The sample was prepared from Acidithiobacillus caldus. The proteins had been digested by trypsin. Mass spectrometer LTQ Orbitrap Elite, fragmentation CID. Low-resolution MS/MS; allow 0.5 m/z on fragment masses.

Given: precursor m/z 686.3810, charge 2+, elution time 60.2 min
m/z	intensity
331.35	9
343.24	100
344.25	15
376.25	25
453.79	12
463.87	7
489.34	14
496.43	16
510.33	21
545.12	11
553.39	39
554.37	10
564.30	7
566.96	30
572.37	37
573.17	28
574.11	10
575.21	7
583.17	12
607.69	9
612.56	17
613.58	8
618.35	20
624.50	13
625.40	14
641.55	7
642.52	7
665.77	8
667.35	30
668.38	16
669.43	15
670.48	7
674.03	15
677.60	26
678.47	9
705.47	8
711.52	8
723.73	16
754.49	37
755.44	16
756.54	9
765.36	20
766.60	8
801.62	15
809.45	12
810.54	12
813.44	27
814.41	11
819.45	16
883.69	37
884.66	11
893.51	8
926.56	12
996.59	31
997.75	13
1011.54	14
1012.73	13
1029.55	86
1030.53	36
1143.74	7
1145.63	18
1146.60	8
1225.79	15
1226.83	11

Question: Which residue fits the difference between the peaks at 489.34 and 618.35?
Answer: The match is glutamate (E): gap 129.01, residue mass 129.04.

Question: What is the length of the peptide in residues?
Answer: It has 12 residues.

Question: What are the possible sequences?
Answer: DLFLESNPIPVK
Posterior probability: 99%

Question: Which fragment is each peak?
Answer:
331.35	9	none
343.24	100	y3
344.25	15	none
376.25	25	b3
453.79	12	none
463.87	7	none
489.34	14	b4
496.43	16	none
510.33	21	none
545.12	11	none
553.39	39	y5
554.37	10	y5 M+1
564.30	7	none
566.96	30	none
572.37	37	y10++
573.17	28	none
574.11	10	none
575.21	7	none
583.17	12	none
607.69	9	none
612.56	17	none
613.58	8	none
618.35	20	b5
624.50	13	none
625.40	14	none
641.55	7	none
642.52	7	none
665.77	8	none
667.35	30	y6
668.38	16	y6 M+1
669.43	15	none
670.48	7	none
674.03	15	none
677.60	26	p-H2O++
678.47	9	none
705.47	8	b6
711.52	8	none
723.73	16	none
754.49	37	y7
755.44	16	y7 M+1
756.54	9	none
765.36	20	none
766.60	8	none
801.62	15	none
809.45	12	none
810.54	12	none
813.44	27	none
814.41	11	none
819.45	16	b7
883.69	37	y8
884.66	11	y8 M+1
893.51	8	none
926.56	12	none
996.59	31	y9
997.75	13	y9 M+1
1011.54	14	b9-H2O
1012.73	13	none
1029.55	86	b9
1030.53	36	b9 M+1
1143.74	7	y10
1145.63	18	none
1146.60	8	none
1225.79	15	b11
1226.83	11	b11 M+1